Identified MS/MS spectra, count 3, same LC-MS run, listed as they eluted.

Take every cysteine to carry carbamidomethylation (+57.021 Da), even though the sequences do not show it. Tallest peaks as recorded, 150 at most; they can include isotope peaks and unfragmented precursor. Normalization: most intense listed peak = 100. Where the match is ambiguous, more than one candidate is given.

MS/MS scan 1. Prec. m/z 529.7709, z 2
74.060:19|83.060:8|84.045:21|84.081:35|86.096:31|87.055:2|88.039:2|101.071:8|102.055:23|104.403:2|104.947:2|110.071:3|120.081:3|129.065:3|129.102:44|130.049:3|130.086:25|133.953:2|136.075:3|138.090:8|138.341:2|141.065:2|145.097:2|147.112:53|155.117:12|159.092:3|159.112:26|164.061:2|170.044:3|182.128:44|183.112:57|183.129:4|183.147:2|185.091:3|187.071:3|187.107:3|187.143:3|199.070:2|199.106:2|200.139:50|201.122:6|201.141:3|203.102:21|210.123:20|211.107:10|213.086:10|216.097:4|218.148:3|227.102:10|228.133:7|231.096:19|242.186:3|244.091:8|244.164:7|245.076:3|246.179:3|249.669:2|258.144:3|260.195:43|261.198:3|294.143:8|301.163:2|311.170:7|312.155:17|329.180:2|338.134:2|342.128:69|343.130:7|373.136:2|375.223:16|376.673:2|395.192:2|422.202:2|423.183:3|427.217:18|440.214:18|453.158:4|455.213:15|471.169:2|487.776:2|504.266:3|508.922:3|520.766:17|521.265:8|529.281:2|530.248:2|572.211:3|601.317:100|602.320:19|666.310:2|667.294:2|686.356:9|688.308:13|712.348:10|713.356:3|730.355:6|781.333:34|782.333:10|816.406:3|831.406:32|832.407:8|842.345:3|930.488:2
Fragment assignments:
- 147.112: y1 +K
- 260.195: y2 +I
- 375.223: y3 +D
- 504.266: y4 +E
- 601.317: y5 +P
- 301.163: y5²⁺
- 730.355: y6 +E
- 831.406: y7 +T
- 228.133: b2 +QV
- 329.180: b3 +T
- 129.102: y1-H2O
- 130.086: y1-NH3
- 242.186: y2-H2O
- 712.348: y6-H2O
- 210.123: b2-H2O
- 211.107: b2-NH3
- 311.170: b3-H2O
- 312.155: b3-NH3
- 440.214: b4-H2O
- 666.310: b6-H2O
- 667.294: b6-NH3
- 781.333: b7-H2O
- 101.071: a1
- 200.139: a2
- 520.766: parent-H2O²⁺
- 183.112: internal VT-H2O
- 199.106: internal EP-CO
- 201.122: internal VT
- 203.102: internal TE-CO
- 213.086: internal TE-H2O
- 227.102: internal EP
- 231.096: internal TE
- 245.076: internal ED
- 342.128: internal PED
- 427.217: internal VTEP
- 455.213: internal PEDI
- 471.169: internal EPED
- 74.060: imm T
- 84.045: imm E-H2O
- 84.081: imm K-NH3
- 86.096: imm L/I
- 88.039: imm D
- 102.055: imm E
- 201.141: a2 13C
- 261.198: y2 13C
- 343.130: internal PED 13C
- 521.265: parent-H2O²⁺ 13C
- 602.320: y5 13C
- 713.356: y6-H2O 13C
- 782.333: b7-H2O 13C
- 832.407: y7 13C
Suggested sequence: QVTEPEDIK
Confidence in the match: 99%

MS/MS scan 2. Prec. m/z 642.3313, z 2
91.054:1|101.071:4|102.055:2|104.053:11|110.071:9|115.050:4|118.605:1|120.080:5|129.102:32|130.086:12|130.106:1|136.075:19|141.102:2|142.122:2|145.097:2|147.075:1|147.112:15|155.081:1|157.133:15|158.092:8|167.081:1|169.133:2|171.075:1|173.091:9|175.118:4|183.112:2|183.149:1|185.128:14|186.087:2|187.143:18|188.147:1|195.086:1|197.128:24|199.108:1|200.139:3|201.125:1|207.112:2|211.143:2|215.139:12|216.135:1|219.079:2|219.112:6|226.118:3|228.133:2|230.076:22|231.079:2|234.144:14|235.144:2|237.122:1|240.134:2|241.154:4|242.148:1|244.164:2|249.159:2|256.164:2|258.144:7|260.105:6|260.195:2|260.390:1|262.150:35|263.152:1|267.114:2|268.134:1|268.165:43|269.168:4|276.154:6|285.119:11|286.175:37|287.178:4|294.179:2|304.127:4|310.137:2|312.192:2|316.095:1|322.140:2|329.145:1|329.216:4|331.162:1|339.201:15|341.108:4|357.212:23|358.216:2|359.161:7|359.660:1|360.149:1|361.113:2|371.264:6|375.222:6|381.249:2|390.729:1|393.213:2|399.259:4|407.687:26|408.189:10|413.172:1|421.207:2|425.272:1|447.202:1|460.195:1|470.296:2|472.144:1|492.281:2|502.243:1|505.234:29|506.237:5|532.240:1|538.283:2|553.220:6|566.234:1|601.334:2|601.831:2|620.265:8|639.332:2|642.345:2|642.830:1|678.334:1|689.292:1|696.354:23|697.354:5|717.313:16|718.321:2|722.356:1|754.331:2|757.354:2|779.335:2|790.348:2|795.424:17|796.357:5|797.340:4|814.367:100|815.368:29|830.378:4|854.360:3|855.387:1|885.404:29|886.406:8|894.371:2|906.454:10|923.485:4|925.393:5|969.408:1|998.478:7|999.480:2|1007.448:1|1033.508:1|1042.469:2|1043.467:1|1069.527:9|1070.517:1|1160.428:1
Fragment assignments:
- 175.118: y1 +R
- 262.150: y2 +S
- 505.234: y5 +GAD
- 620.265: y6 +D
- 717.313: y7 +P
- 359.161: y7²⁺
- 814.367: y8 +P
- 407.687: y8²⁺
- 885.404: y9 +A
- 998.478: y10 +L
- 1069.527: y11 +A
- 215.139: b2 +IT
- 286.175: b3 +A
- 399.259: b4 +L
- 470.296: b5 +A
- 158.092: y1-NH3
- 360.149: y3-NH3
- 796.357: y8-H2O
- 797.340: y8-NH3
- 197.128: b2-H2O
- 268.165: b3-H2O
- 381.249: b4-H2O
- 187.143: a2
- 371.264: a4
- 145.097: internal TA-CO
- 155.081: internal TA-H2O
- 157.133: internal AL-CO
- 173.091: internal TA
- 185.128: internal AL
- 256.164: internal ALA
- 310.137: internal PPD
- 357.212: internal TALA
- 553.220: internal PPDGAD
- 188.147: a2 13C
- 263.152: y2 13C
- 269.168: b3-H2O 13C
- 287.178: b3 13C
- 358.216: internal TALA 13C
- 359.660: y7²⁺ 13C
- 408.189: y8²⁺ 13C
- 506.237: y5 13C
- 718.321: y7 13C
- 815.368: y8 13C
- 886.406: y9 13C
- 999.480: y10 13C
Suggested sequence: ITALAPPDGADSR
Confidence in the match: 99%
Probably mixed in: GGDMQVGTYVEK/2 at m/z 642.30, with b2 115.050, y1 147.112, b3 230.076, y2 276.154, y3 375.222, y4 538.283, y5 639.332, y6 696.354, y7 795.424, y8 923.485

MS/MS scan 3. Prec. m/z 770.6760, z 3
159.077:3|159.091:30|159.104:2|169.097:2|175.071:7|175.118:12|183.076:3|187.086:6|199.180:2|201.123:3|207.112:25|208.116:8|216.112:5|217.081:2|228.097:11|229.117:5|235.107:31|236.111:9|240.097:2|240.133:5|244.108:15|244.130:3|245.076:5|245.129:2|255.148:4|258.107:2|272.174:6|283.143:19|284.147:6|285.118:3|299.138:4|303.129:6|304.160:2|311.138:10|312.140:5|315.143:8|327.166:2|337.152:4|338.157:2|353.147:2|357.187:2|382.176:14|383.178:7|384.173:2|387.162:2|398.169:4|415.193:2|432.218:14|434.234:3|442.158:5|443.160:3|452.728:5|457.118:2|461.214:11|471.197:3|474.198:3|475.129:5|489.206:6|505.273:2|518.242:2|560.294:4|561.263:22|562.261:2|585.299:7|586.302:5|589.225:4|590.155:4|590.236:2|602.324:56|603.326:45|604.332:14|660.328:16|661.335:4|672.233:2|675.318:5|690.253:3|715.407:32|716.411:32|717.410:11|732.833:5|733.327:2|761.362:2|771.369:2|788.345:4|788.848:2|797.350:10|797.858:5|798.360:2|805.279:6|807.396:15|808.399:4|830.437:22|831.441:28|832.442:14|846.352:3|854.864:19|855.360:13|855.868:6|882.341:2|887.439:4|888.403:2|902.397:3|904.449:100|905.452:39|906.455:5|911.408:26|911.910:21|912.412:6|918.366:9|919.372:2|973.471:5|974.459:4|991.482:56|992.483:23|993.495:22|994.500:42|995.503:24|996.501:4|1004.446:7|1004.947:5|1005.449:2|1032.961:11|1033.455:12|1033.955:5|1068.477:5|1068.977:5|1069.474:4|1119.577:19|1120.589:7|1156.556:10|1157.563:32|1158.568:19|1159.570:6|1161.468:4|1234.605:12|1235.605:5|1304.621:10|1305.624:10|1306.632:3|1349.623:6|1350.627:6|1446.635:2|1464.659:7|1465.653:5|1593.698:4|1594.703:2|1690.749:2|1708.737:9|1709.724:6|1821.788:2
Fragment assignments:
- 175.118: y1 +R
- 304.160: y2 +E
- 432.218: y3 +Q
- 561.263: y4 +E
- 660.328: y5 +V
- 807.396: y6 +F
- 904.449: y7 +P
- 452.728: y7²⁺
- 991.482: y8 +S
- 1119.577: y9 +K
- 560.294: y9²⁺
- 1234.605: y10 +D
- 1349.623: y11 +D
- 675.318: y11²⁺
- 1464.659: y12 +D
- 732.833: y12²⁺
- 1593.698: y13 +E
- 797.350: y13²⁺
- 1708.737: y14 +D
- 854.864: y14²⁺
- 1821.788: y15 +L
- 911.408: y15²⁺
- 1004.446: y16²⁺ +W
- 1032.961: y17²⁺ +G
- 1068.477: y18²⁺ +A
- 175.071: b2 +SS
- 303.129: b4 +AG
- 489.206: b5 +W
- 846.352: b8 +LDE
- 415.193: y3-NH3
- 973.471: y8-H2O
- 974.459: y8-NH3
- 1446.635: y12-H2O
- 788.345: y13-H2O²⁺
- 902.397: y15-H2O²⁺
- 228.097: b3-H2O
- 285.118: b4-H2O
- 471.197: b5-H2O
- 461.214: a5
- 159.077: internal SA
- 201.123: internal LD-CO
- 216.112: internal GW-CO
- 217.081: internal DE-CO
- 229.117: internal LD
- 240.097: internal EQ-H2O
- 244.108: internal GW
- 244.130: internal DK
- 245.076: internal DE
- 245.129: internal PF
- 258.107: internal EQ
- 315.143: internal AGW
- 475.129: internal DEDD
- 159.091: imm W
- 562.261: y4 13C
- 661.335: y5 13C
- 788.848: y13-H2O²⁺ 13C
- 797.858: y13²⁺ 13C
- 798.360: y13²⁺ 13C2
- 808.399: y6 13C
- 855.360: y14²⁺ 13C
- 855.868: y14²⁺ 13C2
- 905.452: y7 13C
- 906.455: y7 13C2
- 911.910: y15²⁺ 13C
- 912.412: y15²⁺ 13C2
- 992.483: y8 13C
- 1004.947: y16²⁺ 13C
- 1005.449: y16²⁺ 13C2
- 1033.455: y17²⁺ 13C
- 1033.955: y17²⁺ 13C2
- 1068.977: y18²⁺ 13C
- 1069.474: y18²⁺ 13C2
- 1120.589: y9 13C
- 1235.605: y10 13C
- 1350.627: y11 13C
- 1465.653: y12 13C
- 1594.703: y13 13C
Suggested sequence: SSAGWLDEDDDKSPFVEQER
Confidence in the match: 99%

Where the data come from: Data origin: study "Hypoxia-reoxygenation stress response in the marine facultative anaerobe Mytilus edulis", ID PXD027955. Sample from Mytilus edulis. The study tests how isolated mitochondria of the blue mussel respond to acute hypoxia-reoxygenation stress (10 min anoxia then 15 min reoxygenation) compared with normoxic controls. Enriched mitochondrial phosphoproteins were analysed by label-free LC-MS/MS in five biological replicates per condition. Sample details: material: digestive gland mitochondria; extract: phosphoprotein enrichment; treatment: normoxic control. Proteins were digested with trypsin. MS/MS acquired on Q Exactive.